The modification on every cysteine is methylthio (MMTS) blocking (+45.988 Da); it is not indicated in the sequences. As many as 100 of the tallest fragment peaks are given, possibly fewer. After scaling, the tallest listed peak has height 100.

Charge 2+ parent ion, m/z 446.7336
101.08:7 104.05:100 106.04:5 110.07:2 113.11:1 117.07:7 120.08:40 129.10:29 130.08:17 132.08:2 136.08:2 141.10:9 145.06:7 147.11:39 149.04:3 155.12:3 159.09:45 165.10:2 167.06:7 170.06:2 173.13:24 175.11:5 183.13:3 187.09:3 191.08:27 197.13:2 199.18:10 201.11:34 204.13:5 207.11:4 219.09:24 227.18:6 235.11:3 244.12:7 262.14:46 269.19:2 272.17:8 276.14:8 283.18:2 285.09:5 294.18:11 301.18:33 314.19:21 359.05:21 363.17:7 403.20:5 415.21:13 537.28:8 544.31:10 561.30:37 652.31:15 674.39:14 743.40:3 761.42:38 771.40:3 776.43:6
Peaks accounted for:
imm(M)	104.05
y(1)	147.11
imm(W)	159.09
a(2)	191.08
internal-II-CO	199.18
internal-II	227.18
y(2)	262.14
y(4)	561.30
y(5)	674.39
y(6)-H2O	743.40
y(6)	761.42
Interpretation: MSIIWDK - 0.95
Molecular formula: C41H65N9O11S
Precursor error: +0.2 ppm
Explained intensity: 45%
Cleavages seen: 5 of 6
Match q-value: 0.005
Observed mass: 891.453 Da
Residues the ladder does not order: I4-W5

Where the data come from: The sample was obtained from Gallus gallus. Sample conditions: strain: specific-pathogen-free White Leghorn; material: spleen; time: 4 days post-infection. Digestion was done with trypsin. What were the spectra measured on? Q Exactive.